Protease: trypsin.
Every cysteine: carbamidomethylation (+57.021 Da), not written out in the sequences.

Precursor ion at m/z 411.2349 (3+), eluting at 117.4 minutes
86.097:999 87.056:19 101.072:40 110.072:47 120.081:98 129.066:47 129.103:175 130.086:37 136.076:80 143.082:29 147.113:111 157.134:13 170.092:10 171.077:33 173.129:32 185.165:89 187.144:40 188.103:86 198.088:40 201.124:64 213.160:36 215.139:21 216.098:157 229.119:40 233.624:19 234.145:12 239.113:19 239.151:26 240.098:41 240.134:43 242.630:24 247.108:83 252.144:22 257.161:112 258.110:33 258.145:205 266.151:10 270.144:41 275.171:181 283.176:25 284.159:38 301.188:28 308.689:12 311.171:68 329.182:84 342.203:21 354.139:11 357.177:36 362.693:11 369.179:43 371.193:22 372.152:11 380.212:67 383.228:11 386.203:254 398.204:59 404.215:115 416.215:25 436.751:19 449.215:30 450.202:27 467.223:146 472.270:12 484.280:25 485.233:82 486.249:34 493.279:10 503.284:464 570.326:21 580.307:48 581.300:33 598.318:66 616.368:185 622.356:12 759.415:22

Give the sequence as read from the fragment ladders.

From precursor m/z 411.2349 and charge 3+, the neutral mass comes to 1230.683 Da.

From the C-terminus, the y series, with water plus one proton (19.018) as its origin:
y1 147.113: +128.095 = K
y2 275.171: +128.058 = Q
y3 404.215: +129.044 = E
y4 503.284: +99.069 = V
y5 616.368: +113.084 = L/I
What is left from the last y ion to MH+: 615.32 = residues not identified by this step

b ladder (N-terminus first), start = proton (1.007):
b2 216.098: +215.091 = a gap consistent with N + T, or Q + S
b3 329.182: +113.084 = L/I
b4 416.215: +87.033 = S

Given the precursor mass, the b ion at 416.215 and the y ion at 616.368 break bonds that are 200.11 apart: a gap consistent with L/I + S, or T + V

These steps get as far as [215.091]LS[200.11]LVEQK, leaving the gaps open. Read L as L or I.

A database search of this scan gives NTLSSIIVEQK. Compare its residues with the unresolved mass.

NT weighs 215.091, for the gap of 215.091.
SI weighs 200.116, for the gap of 200.11.
Calculated mass 1230.682 Da; observed 1230.683 Da.

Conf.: almost certain, 99%
Interpreted peaks:
mz,ion
86.097,imm. L/I
87.056,a1
101.072,imm. Q
129.103,y1-H2O
130.086,y1-NH3
147.113,y1
173.129,LS-CO internal
185.165,IV-CO internal
187.144,TL-CO internal
188.103,a2
198.088,b2-H2O
201.124,LS internal
213.160,IV internal
215.139,TL internal
216.098,b2
229.119,VE internal
240.098,EQ-H2O internal
252.144,y4^2
257.161,y2-H2O
258.110,EQ internal
258.145,y2-NH3
275.171,y2
301.188,a3
308.689,y5^2
311.171,b3-H2O
329.182,b3
342.203,IVE internal
357.177,VEQ internal
386.203,y3-H2O
398.204,b4-H2O
404.215,y3
416.215,b4
485.233,b5-H2O
503.284,y4
598.318,b6-H2O
616.368,y5